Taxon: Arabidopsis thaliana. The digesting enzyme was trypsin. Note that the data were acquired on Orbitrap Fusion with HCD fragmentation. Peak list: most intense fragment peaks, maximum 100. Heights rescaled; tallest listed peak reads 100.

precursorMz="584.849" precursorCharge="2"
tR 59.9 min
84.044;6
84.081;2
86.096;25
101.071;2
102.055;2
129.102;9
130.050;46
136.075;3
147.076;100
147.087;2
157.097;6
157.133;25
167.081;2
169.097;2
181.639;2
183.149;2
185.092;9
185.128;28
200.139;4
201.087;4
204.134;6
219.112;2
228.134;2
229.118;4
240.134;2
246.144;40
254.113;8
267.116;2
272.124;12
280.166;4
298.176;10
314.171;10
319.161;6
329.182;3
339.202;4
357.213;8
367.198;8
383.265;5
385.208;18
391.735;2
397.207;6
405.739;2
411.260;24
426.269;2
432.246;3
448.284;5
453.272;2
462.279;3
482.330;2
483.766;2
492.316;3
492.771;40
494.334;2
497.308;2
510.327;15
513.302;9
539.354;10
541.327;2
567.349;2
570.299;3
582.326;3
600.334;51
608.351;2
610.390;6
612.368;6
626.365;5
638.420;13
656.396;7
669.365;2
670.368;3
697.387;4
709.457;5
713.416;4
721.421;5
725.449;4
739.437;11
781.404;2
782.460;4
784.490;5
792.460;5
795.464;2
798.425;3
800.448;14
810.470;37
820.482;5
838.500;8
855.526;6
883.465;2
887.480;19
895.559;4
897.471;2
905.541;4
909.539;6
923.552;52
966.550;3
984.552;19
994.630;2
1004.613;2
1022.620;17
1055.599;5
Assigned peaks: y1 +Q = 147.076, y2 +V = 246.144, y6 = 656.396, y7 +K = 784.490, y8 +A = 855.526, y10 +AE = 1055.599, b2 +LA = 185.128, b3 +E = 314.171, b4 +A = 385.208, b5 +K = 513.302, b7 +PS = 697.387, b8 +L = 810.470, b8 2+ = 405.739, b9 +L = 923.552, b9 2+ = 462.279, b10 +V = 1022.620, y1-NH3 = 130.050, y2-H2O = 228.134, y2-NH3 = 229.118, y8-NH3 = 838.500, b4-H2O = 367.198, b8-H2O = 792.460, b9-H2O = 905.541, b9-H2O 2+ = 453.272, b10-H2O = 1004.613, a2 = 157.133, a4 = 357.213, a9 = 895.559, a10 = 994.630, internal PS-CO = 157.097, internal PS-H2O = 167.081, internal PS = 185.092, internal AK = 200.139, internal AE = 201.087, internal AEA-H2O = 254.113, internal AEA = 272.124, internal PSL-H2O = 280.166, internal PSL = 298.176, internal EAK = 329.182, internal PSLL = 411.260, internal KPSL = 426.269, internal PSLLV = 510.327, Imm-E-H2O = 84.044, Imm-K-NH3 = 84.081, Imm-L/I = 86.096, Imm-Q = 101.071, Imm-E = 102.055
Possible identities:
- LAEAKPSLLVQ (high, 98%)
Mods: none | Molecular formula: C53H93N13O16 | Monoisotopic mass: 1167.6863 Da | Explained intensity: 64% | Bond coverage: 9 of 10 | Species: Arabidopsis thaliana | Measured neutral mass: 1167.683 Da